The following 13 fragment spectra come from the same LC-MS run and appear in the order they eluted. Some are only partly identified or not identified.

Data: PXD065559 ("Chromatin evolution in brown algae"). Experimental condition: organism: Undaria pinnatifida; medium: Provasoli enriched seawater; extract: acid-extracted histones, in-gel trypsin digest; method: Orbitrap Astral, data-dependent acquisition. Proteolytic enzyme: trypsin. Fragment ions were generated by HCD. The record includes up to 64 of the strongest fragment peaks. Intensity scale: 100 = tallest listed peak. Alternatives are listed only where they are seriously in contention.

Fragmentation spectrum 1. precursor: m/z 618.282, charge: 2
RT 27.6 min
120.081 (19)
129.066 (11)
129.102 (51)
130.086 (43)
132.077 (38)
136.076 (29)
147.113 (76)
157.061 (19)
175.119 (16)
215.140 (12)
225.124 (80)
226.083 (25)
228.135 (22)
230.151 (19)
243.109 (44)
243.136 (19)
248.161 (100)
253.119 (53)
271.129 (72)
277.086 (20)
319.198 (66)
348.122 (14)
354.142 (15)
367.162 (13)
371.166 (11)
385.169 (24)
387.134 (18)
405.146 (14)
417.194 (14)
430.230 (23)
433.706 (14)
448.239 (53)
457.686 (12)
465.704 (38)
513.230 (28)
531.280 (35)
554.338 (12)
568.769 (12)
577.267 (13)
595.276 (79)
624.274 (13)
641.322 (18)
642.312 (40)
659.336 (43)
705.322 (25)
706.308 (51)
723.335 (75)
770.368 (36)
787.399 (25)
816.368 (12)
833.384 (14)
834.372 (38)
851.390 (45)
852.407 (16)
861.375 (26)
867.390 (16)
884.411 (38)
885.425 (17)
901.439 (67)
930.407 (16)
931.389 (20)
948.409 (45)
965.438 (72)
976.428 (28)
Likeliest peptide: [+27.9949]-EINQQM[+15.9949]EATK
Certainty: 85%
Other contenders: none of these (confidence 15%)
PTMs: formylation on the N-terminus and oxidation on M6
Molecular formula: C49H82N14O21S
Matched intensity: 69%
Protein match: ATP synthase CF0 subunit B (atpF, A0A6B7IIW8)
Fragment matches: 129.102 [y1-H2O], 130.086 [y1-NH3], 147.113 [y1], 228.135 [internal IN], 230.151 [y2-H2O], 243.109 [internal NQ], 243.136 [a2], 248.161 [y2], 253.119 [b2-H2O], 271.129 [b2], 277.086 [internal M[+15.9949]E], 319.198 [y3], 348.122 [internal M[+15.9949]EA], 367.162 [b3-H2O], 371.166 [internal NQQ], 385.169 [b3], 387.134 [internal QM[+15.9949]E-H2O], 405.146 [internal QM[+15.9949]E], 417.194 [y7-H2O++], 430.230 [y4-H2O], 448.239 [y4], 513.230 [b4], 531.280 [y5-CH4SO], 577.267 [y5-H2O], 595.276 [y5], 659.336 [y6-CH4SO], 705.322 [y6-H2O], 706.308 [y6-NH3], 723.335 [y6], 787.399 [y7-CH4SO], 833.384 [y7-H2O], 834.372 [y7-NH3], 851.390 [y7], 901.439 [y8-CH4SO], 948.409 [y8-NH3], 965.438 [y8]

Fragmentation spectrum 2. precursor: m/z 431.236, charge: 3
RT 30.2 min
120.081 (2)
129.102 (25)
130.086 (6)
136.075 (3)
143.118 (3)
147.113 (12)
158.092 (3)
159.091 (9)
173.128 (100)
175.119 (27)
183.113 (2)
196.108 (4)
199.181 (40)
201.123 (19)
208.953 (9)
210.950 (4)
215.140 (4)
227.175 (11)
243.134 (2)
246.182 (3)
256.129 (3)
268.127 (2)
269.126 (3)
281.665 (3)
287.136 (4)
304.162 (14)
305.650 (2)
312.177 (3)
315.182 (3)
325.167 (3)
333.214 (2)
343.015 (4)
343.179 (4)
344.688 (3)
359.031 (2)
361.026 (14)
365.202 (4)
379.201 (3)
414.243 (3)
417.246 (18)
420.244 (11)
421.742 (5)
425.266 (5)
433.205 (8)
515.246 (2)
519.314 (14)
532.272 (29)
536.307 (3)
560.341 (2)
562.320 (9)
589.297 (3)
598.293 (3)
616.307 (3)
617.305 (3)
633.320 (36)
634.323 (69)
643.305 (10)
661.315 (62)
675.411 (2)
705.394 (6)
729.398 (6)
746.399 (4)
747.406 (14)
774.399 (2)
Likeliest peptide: unassigned

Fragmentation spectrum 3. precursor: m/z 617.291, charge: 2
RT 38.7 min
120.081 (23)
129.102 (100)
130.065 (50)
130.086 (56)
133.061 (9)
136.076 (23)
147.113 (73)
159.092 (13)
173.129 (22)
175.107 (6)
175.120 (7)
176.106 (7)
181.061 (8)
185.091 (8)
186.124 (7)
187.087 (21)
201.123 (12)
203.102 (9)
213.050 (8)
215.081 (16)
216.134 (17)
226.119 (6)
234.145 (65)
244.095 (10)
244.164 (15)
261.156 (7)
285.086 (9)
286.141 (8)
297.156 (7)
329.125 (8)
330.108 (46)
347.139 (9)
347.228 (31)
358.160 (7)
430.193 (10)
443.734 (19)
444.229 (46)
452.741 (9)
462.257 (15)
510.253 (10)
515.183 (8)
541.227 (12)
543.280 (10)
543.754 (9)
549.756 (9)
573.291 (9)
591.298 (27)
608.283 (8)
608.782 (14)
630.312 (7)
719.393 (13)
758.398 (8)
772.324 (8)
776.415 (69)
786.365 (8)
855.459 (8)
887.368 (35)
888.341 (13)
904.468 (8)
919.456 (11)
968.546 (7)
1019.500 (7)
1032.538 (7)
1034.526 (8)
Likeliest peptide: [+27.9949]-WDQGKEDLSK
Certainty: 90%
Other contenders: none in contention
PTMs: formylation on the N-terminus
Molecular formula: C53H80N14O20
Matched intensity: 68%
Protein match: ATP synthase CF0 subunit B (atpF, A0A6B7IIW8)
Fragment matches: 129.102 [y1-H2O], 130.086 [y1-NH3], 147.113 [y1], 159.092 [imm(W)], 173.129 [internal LS-CO], 186.124 [internal GK], 187.087 [a1], 201.123 [internal LS], 215.081 [b1], 216.134 [y2-H2O], 234.145 [y2], 244.095 [internal DQ], 330.108 [b2], 347.228 [y3], 358.160 [internal EDL], 430.193 [internal GKED], 443.734 [y8-H2O++], 444.229 [y8-NH3++], 452.741 [y8++], 462.257 [y4], 510.253 [y9++], 515.183 [b4], 573.291 [y5-H2O], 591.298 [y5], 608.283 [precursor-H2O++], 608.782 [precursor-NH3++], 719.393 [y6], 758.398 [y7-H2O], 772.324 [b6], 776.415 [y7], 904.468 [y8], 1019.500 [y9]

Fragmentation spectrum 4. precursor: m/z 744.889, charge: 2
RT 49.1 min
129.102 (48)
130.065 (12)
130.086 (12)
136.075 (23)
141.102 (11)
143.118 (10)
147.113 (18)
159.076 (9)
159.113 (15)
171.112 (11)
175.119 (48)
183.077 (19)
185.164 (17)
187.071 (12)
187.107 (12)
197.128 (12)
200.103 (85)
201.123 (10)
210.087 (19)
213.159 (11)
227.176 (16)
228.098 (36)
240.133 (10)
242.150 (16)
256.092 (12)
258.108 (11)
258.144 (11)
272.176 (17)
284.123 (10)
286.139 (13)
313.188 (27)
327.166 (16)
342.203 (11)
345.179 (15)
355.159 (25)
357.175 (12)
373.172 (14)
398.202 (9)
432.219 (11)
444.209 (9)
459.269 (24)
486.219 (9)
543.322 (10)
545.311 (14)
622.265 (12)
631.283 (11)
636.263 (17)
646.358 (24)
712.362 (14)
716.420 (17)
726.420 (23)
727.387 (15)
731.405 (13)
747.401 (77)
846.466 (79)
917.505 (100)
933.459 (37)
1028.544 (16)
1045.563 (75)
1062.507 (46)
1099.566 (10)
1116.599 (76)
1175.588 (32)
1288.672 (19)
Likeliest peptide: [+27.9949]-ASSVAQAVTTLQER
Certainty: 60%
Other contenders: AS[+27.9949]SVAQAVTTLQER (confidence 15%); ASS[+27.9949]VAQAVTTLQER (confidence 10%); none of these (confidence 15%)
Protein match: ATP synthase subunit alpha (atpA, A0A6B7IHV9)
Fragment matches (best match): 143.118 [internal VA-CO], 159.076 [a2], 159.113 [internal SV-CO], 171.112 [internal VA], 175.119 [y1], 187.071 [b2], 187.107 [internal SV], 200.103 [internal AQ], 201.123 [internal VT], 240.133 [internal SVA-H2O], 242.150 [internal LQ], 256.092 [b3-H2O], 258.108 [internal QE], 258.144 [internal SVA], 345.179 [a4], 355.159 [b4-H2O], 373.172 [b4], 432.219 [y3], 444.209 [b5], 646.358 [y5], 747.401 [y6], 846.466 [y7], 917.505 [y8], 1028.544 [y9-NH3], 1045.563 [y9], 1099.566 [y10-NH3], 1116.599 [y10]

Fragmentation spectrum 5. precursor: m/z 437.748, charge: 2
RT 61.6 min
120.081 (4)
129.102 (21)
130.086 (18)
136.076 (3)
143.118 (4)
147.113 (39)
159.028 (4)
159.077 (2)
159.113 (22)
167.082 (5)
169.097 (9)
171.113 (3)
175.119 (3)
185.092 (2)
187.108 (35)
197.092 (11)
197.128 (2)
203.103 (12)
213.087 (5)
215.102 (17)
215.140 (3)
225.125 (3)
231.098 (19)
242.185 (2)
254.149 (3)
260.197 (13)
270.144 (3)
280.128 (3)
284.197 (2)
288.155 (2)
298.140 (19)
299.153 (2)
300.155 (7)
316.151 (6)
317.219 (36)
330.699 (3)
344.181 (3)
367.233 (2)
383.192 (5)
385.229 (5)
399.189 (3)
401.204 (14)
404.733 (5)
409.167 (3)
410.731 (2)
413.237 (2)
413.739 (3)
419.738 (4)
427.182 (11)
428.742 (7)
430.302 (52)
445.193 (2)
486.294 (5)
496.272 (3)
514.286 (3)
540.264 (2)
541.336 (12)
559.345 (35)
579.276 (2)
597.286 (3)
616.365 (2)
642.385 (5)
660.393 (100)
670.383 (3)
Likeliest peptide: [+27.9949]-SVTELGLK
Certainty: 75%
Other contenders: S[+27.9949]VTELGLK (confidence 10%); none of these (confidence 15%)
Fragment matches (best match): 129.102 [y1-H2O], 130.086 [y1-NH3], 143.118 [internal LG-CO], 147.113 [y1], 171.113 [internal LG], 187.108 [a2], 197.092 [b2-H2O], 203.103 [internal TE-CO], 213.087 [internal TE-H2O], 215.102 [b2], 231.098 [internal TE], 242.185 [y2-H2O], 260.197 [y2], 284.197 [internal LGL], 288.155 [a3], 298.140 [b3-H2O], 300.155 [internal ELG], 316.151 [b3], 317.219 [y3], 330.699 [y6++], 344.181 [internal TEL], 401.204 [internal TELG], 413.237 [internal ELGL], 427.182 [b4-H2O], 428.742 [precursor-H2O++], 430.302 [y4], 445.193 [b4], 540.264 [b5-H2O], 541.336 [y5-H2O], 559.345 [y5], 597.286 [b6-H2O], 642.385 [y6-H2O], 660.393 [y6]

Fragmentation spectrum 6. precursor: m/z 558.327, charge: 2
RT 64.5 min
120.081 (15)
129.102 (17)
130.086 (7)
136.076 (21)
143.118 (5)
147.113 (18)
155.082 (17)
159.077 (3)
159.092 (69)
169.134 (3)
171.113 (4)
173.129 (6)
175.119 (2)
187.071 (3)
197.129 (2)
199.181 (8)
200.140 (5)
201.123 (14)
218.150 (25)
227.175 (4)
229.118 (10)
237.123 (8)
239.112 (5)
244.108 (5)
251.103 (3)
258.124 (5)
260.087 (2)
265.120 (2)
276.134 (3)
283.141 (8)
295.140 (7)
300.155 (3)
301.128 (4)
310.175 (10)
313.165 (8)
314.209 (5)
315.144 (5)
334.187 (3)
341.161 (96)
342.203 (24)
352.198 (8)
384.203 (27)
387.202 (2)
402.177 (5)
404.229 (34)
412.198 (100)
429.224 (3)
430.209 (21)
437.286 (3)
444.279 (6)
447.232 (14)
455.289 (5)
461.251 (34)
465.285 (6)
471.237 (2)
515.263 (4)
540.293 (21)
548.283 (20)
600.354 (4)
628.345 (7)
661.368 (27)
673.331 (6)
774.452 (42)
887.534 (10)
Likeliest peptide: [+27.9949]-SIILITHYK
Certainty: 85%
Other contenders: S[+27.9949]IILITHYK (confidence 5%)
PTMs: formylation on the N-terminus
Molecular formula: C53H86N12O14
Matched intensity: 33%
Fragment matches (best match): 129.102 [y1-H2O], 130.086 [y1-NH3], 136.076 [imm(Y)], 147.113 [y1], 201.123 [a2], 229.118 [b2], 310.175 [y2], 314.209 [a3], 334.187 [internal ITH-H2O], 342.203 [b3], 352.198 [internal ITH], 402.177 [internal THY], 429.224 [y3-H2O], 430.209 [y3-NH3], 447.232 [y3], 455.289 [b4], 465.285 [internal LITH], 515.263 [internal ITHY], 548.283 [y4], 661.368 [y5], 774.452 [y6], 887.534 [y7]

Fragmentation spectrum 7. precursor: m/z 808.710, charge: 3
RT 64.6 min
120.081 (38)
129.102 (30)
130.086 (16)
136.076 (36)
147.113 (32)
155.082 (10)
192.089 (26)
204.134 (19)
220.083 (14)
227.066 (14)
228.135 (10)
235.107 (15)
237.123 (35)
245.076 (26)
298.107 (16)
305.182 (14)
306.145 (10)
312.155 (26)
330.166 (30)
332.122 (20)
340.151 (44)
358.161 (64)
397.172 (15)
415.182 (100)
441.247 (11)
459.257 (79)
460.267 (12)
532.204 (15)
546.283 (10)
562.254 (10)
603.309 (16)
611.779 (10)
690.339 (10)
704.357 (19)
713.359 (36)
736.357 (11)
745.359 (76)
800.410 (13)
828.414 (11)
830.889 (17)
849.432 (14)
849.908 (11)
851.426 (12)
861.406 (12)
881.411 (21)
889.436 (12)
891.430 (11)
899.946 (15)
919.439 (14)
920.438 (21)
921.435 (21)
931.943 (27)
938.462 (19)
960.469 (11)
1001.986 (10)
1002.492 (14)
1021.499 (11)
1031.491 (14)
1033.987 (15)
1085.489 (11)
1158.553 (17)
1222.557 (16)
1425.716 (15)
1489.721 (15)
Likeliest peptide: [+27.9949]-ESLGFTTGNPGLHM[+15.9949]SFTGSPGTGK
Certainty: 90%
Other contenders: none in contention
PTMs: formylation on the N-terminus and oxidation on M14
Molecular formula: C104H158N28O37S
Matched intensity: 75%
Protein match: Conserved protein CbbX (cbbX, A0A6B7IL28)
Fragment matches: 120.081 [imm(F)], 129.102 [y1-H2O], 130.086 [y1-NH3], 147.113 [y1], 155.082 [internal PG], 204.134 [y2], 227.066 [b2-H2O], 235.107 [internal SF], 245.076 [b2], 305.182 [y3], 306.145 [internal GFT], 330.166 [a3], 340.151 [b3-H2O], 358.161 [b3], 397.172 [b4-H2O], 415.182 [b4], 441.247 [y5-H2O], 459.257 [y5], 546.283 [y6], 562.254 [b5], 603.309 [y7], 611.779 [y12++], 704.357 [y8], 713.359 [y15-CH4SO++], 736.357 [y15-H2O++], 745.359 [y15++], 830.889 [y17++], 851.426 [y9], 881.411 [y18++], 899.946 [y19-CH4SO++], 920.438 [y10-H2O], 921.435 [y10-NH3], 931.943 [y19++], 938.462 [y10], 1001.986 [y21-CH4SO++], 1002.492 [y21-CH4SO++ iso1], 1021.499 [y11-CH4SO], 1033.987 [y21++], 1085.489 [y11], 1158.553 [y12-CH4SO], 1222.557 [y12], 1425.716 [y15-CH4SO], 1489.721 [y15]

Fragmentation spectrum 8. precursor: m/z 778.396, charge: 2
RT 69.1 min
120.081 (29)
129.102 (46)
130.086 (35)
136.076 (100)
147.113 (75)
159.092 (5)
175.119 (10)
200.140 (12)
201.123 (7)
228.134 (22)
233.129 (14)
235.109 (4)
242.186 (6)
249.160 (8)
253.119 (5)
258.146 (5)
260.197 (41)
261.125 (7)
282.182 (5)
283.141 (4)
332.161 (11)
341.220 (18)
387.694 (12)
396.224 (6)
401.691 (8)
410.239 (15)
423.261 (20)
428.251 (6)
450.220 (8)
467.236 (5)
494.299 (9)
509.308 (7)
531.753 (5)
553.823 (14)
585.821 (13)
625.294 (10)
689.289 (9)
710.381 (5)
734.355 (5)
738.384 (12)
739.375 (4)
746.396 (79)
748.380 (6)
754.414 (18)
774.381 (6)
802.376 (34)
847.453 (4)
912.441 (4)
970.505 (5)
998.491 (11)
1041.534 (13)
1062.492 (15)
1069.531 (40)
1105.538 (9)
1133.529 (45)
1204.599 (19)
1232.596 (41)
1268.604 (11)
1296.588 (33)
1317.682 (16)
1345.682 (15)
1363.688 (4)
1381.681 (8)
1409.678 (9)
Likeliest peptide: [+27.9949]-LEDM[+15.9949]RIPYAYLK
Certainty: 85%
Other contenders: none of these (confidence 15%)
PTMs: formylation on the N-terminus and oxidation on M4
Molecular formula: C71H110N16O21S
Matched intensity: 75%
Protein match: Ribulose bisphosphate carboxylase large chain (rbcL, A0A6B7IIP2)
Fragment matches: 129.102 [y1-H2O], 130.086 [y1-NH3], 136.076 [imm(Y)], 147.113 [y1], 233.129 [internal PY-CO], 235.109 [internal YA], 242.186 [y2-H2O], 253.119 [b2-H2O], 260.197 [y2], 261.125 [internal PY], 332.161 [internal PYA], 401.691 [b6++], 423.261 [y3], 450.220 [b7++], 494.299 [y4], 531.753 [b8++], 553.823 [y9-CH4SO++], 585.821 [y9++], 625.294 [b5-CH4SO], 689.289 [b5], 746.396 [precursor-CH4SO++], 754.414 [y6], 774.381 [a6], 802.376 [b6], 998.491 [b8-CH4SO], 1062.492 [b8], 1069.531 [b9-CH4SO], 1105.538 [a9], 1133.529 [b9], 1232.596 [b10-CH4SO], 1268.604 [a10], 1296.588 [b10], 1345.682 [b11-CH4SO], 1381.681 [a11], 1409.678 [b11]

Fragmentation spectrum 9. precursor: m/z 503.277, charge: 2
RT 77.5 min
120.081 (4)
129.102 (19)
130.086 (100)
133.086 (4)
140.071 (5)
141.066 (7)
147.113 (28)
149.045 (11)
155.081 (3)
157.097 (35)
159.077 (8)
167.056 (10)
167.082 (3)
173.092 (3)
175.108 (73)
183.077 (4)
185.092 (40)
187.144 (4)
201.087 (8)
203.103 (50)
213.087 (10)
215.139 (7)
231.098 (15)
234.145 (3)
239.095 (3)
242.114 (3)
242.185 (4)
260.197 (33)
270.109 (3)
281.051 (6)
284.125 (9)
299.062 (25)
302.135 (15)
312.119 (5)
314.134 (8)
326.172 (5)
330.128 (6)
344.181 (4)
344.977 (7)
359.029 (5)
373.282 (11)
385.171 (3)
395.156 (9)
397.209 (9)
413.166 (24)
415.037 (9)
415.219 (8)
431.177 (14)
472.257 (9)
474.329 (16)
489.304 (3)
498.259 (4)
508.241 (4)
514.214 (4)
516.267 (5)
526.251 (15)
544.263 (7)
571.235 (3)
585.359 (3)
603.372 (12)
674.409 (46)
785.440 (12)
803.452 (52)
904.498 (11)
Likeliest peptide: TTEAETILK
Certainty: 99%
Other contenders: none in contention
PTMs: none
Molecular formula: C43H76N10O17
Matched intensity: 72%
Protein match: ATP synthase subunit alpha (atpA, A0A6B7IHV9)
Termini: one end was not made by the enzyme
Fragment matches: 129.102 [y1-H2O], 130.086 [y1-NH3], 147.113 [y1], 173.092 [internal EA-CO], 175.108 [a2], 183.077 [internal EA-H2O], 185.092 [b2-H2O], 187.144 [internal TI-CO], 201.087 [internal EA], 203.103 [b2], 213.087 [internal TE-H2O], 215.139 [internal TI], 231.098 [internal TE], 242.185 [y2-H2O], 260.197 [y2], 284.125 [internal TEA-H2O], 302.135 [internal TEA], 312.119 [internal EAE-H2O], 314.134 [b3-H2O], 326.172 [internal ETI-H2O], 330.128 [internal EAE], 344.181 [internal ETI], 373.282 [y3], 385.171 [b4-H2O], 415.219 [internal AETI], 431.177 [internal TEAE], 474.329 [y4], 514.214 [b5-H2O], 585.359 [y5-H2O], 603.372 [y5], 674.409 [y6], 785.440 [y7-H2O], 803.452 [y7], 904.498 [y8]

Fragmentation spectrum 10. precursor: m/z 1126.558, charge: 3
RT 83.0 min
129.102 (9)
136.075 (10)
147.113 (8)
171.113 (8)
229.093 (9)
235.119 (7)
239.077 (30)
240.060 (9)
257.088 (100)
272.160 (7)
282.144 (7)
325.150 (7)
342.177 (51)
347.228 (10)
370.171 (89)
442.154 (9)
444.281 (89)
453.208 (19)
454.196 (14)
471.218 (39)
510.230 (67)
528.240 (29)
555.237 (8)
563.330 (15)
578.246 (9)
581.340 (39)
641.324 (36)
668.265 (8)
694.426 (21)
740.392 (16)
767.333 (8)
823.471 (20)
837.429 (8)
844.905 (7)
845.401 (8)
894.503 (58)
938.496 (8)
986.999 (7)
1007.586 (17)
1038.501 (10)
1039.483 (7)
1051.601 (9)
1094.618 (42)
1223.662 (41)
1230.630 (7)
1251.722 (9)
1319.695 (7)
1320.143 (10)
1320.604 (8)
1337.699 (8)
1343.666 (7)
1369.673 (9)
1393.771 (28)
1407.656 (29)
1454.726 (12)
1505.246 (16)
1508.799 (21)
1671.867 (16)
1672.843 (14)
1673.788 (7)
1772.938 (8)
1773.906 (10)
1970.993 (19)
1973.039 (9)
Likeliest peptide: [+27.9949]-NNITGLVDYM[+15.9949]KNPTTYDGLESIAEIHPSIK
Certainty: 90%
Other contenders: none in contention
PTMs: formylation on the N-terminus and oxidation on M10
Molecular formula: C148H233N37O51S
Matched intensity: 82%
Protein match: Photosystem II cytochrome c550 (psbV, A0A6B7IKI5)
Fragment matches: 129.102 [y1-H2O], 136.075 [imm(Y)], 147.113 [y1], 171.113 [internal GL], 229.093 [a2], 235.119 [internal HP], 239.077 [b2-H2O], 240.060 [b2-NH3], 257.088 [b2], 272.160 [internal ITG], 342.177 [a3], 347.228 [y3], 370.171 [b3], 444.281 [y4], 453.208 [b4-H2O], 454.196 [b4-NH3], 471.218 [b4], 510.230 [b5-H2O], 528.240 [b5], 563.330 [y5-H2O], 578.246 [internal PTTYD], 581.340 [y5], 641.324 [b6], 694.426 [y6], 740.392 [b7], 823.471 [y7], 844.905 [b15-H2O++], 845.401 [b15-H2O++ iso1], 894.503 [y8], 1007.586 [y9], 1094.618 [y10], 1223.662 [y11], 1343.666 [b12-CH4SO], 1393.771 [y13], 1407.656 [b12], 1508.799 [y14], 1671.867 [y15], 1970.993 [y18]

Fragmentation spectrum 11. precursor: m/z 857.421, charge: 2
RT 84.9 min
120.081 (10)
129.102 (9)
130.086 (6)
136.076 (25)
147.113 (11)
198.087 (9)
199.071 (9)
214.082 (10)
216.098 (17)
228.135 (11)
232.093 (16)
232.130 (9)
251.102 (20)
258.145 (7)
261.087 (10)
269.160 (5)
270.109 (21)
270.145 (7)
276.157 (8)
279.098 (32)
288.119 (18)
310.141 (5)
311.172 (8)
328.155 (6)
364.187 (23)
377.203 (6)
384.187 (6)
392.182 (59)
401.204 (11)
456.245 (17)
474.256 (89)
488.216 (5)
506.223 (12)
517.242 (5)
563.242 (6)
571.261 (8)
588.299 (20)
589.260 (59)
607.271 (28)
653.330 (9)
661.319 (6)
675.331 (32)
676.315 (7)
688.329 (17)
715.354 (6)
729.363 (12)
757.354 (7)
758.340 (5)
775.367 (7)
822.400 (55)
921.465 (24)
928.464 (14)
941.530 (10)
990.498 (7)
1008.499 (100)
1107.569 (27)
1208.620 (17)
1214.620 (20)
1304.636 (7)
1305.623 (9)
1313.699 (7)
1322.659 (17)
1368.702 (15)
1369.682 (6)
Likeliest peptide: [+27.9949]-SYLNTVSVFSNPTEK
Certainty: 85%
Other contenders: none of these (confidence 15%)
PTMs: formylation on the N-terminus
Molecular formula: C76H116N18O27
Matched intensity: 74%
Protein match: Photosystem I reaction center subunit III (psaF, A0A6B7IL34)
Fragment matches: 120.081 [imm(F)], 129.102 [y1-H2O], 130.086 [y1-NH3], 136.076 [imm(Y)], 147.113 [y1], 198.087 [internal NT-H2O], 216.098 [internal NT], 228.135 [internal LN], 251.102 [a2], 258.145 [y2-H2O], 261.087 [b2-H2O], 276.157 [y2], 279.098 [b2], 364.187 [a3], 377.203 [y3], 392.182 [b3], 456.245 [y4-H2O], 474.256 [y4], 488.216 [b4-H2O], 506.223 [b4], 588.299 [y5], 589.260 [b5-H2O], 607.271 [b5], 675.331 [y6], 688.329 [b6-H2O], 775.367 [b7-H2O], 822.400 [y7], 921.465 [y8], 990.498 [y9-H2O], 1008.499 [y9], 1107.569 [y10], 1208.620 [y11], 1305.623 [y12-NH3], 1322.659 [y12]

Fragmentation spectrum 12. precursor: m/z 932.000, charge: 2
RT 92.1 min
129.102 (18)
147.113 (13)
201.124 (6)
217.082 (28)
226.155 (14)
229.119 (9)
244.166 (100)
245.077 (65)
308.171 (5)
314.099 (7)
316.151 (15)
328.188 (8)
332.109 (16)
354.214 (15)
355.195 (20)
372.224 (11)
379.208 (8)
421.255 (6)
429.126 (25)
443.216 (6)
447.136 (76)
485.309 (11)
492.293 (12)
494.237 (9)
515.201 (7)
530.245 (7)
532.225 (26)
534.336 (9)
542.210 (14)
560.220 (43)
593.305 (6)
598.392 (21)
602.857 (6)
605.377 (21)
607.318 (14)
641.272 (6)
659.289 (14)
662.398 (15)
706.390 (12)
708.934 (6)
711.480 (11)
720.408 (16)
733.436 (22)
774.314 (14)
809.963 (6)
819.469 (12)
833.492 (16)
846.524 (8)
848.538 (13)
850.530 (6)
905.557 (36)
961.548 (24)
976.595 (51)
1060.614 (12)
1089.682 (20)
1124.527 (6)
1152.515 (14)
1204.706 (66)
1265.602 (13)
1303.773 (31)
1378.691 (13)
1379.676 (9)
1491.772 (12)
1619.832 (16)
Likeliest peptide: DESDLVDIAGHILLQPK
Certainty: 99%
Other contenders: none in contention
PTMs: none
Molecular formula: C82H135N21O28
Matched intensity: 80%
Protein match: Photosystem II cytochrome c550 (psbV, A0A6B7IKI5)
Termini: one end was not made by the enzyme
Fragment matches: 129.102 [y1-H2O], 147.113 [y1], 201.124 [internal DL-CO], 217.082 [a2], 226.155 [y2-H2O], 229.119 [internal DL], 244.166 [y2], 245.077 [b2], 308.171 [internal GHI], 314.099 [b3-H2O], 316.151 [internal SDL], 328.188 [internal DLV], 332.109 [b3], 354.214 [y3-H2O], 355.195 [y3-NH3], 372.224 [y3], 379.208 [internal IAGH], 421.255 [internal GHIL], 429.126 [b4-H2O], 443.216 [internal DLVD], 447.136 [b4], 485.309 [y4], 532.225 [a5], 542.210 [b5-H2O], 560.220 [b5], 598.392 [y5], 602.857 [y11++], 641.272 [b6-H2O], 659.289 [b6], 708.934 [y13++], 711.480 [y6], 774.314 [b7], 809.963 [y15++], 848.538 [y7], 905.557 [y8], 976.595 [y9], 1089.682 [y10], 1124.527 [a11], 1152.515 [b11], 1204.706 [y11], 1265.602 [b12], 1303.773 [y12], 1378.691 [b13], 1491.772 [b14], 1619.832 [b15]

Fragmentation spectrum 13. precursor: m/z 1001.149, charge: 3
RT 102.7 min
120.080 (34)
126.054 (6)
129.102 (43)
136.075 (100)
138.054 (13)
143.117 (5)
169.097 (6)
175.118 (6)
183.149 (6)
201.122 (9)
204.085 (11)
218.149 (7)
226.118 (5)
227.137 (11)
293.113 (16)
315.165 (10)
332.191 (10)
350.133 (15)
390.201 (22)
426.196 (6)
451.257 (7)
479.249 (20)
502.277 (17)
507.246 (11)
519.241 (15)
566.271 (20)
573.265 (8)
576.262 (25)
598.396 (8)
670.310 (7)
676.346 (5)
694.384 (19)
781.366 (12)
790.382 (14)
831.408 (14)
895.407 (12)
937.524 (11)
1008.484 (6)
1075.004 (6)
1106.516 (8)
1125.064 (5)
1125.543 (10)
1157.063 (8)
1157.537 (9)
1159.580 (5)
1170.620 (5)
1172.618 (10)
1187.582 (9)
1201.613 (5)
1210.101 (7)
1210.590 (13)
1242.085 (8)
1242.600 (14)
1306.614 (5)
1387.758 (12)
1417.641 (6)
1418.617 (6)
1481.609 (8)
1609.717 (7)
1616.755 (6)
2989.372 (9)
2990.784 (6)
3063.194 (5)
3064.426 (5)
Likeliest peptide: [+27.9949]-VVYEGLTGGLDFLKDDENINSQPFM[+15.9949]R
Certainty: 85%
Other contenders: none of these (confidence 15%)
PTMs: formylation on the N-terminus and oxidation on M25
Molecular formula: C132H201N33O45S
Matched intensity: 48%
Protein match: Ribulose bisphosphate carboxylase large chain (rbcL, A0A6B7IIP2)
Fragment matches: 120.080 [imm(F)], 136.075 [imm(Y)], 175.118 [y1], 227.137 [b2], 315.165 [internal INS], 350.133 [internal YEG], 390.201 [b3], 502.277 [y4-CH4SO], 519.241 [b4], 566.271 [y4], 576.262 [b5], 781.366 [y6], 790.382 [b7], 831.408 [y7-CH4SO], 895.407 [y7], 1008.484 [y8], 1106.516 [y19++], 1242.085 [y22++], 1306.614 [y23++], 1481.609 [y12], 1609.717 [y13]